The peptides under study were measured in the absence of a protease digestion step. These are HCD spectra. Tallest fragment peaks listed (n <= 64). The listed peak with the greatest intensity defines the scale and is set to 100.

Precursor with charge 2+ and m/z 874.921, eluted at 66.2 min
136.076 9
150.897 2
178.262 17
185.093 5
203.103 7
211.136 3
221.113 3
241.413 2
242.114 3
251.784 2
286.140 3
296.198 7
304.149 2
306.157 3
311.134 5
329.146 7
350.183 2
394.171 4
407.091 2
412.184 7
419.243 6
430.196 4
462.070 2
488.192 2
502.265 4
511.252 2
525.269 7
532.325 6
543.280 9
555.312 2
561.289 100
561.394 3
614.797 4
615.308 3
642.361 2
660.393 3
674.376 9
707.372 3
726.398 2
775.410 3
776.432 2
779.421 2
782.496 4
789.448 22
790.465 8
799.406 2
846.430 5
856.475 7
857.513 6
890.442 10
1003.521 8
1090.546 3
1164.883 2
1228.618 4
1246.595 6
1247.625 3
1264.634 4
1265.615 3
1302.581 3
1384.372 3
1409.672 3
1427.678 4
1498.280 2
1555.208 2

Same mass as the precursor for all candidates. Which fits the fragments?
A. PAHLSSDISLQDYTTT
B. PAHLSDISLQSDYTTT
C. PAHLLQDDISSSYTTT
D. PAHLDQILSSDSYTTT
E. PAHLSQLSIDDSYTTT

C
The number of matched b and y ions is 5 for A, 5 for B, 12 for C, 6 for D and 5 for E.

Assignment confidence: very high, 99%
Peak labels:
136.076	Imm-Y
203.103	y2-H2O
221.113	y2
304.149	y3-H2O
306.157	b3
419.243	b4
502.265	b9++
532.325	b5
660.393	b6
775.410	b7
890.442	b8
1003.521	b9
1090.546	b10
1246.595	b12-H2O
1264.634	b12
1409.672	b13-H2O
1427.678	b13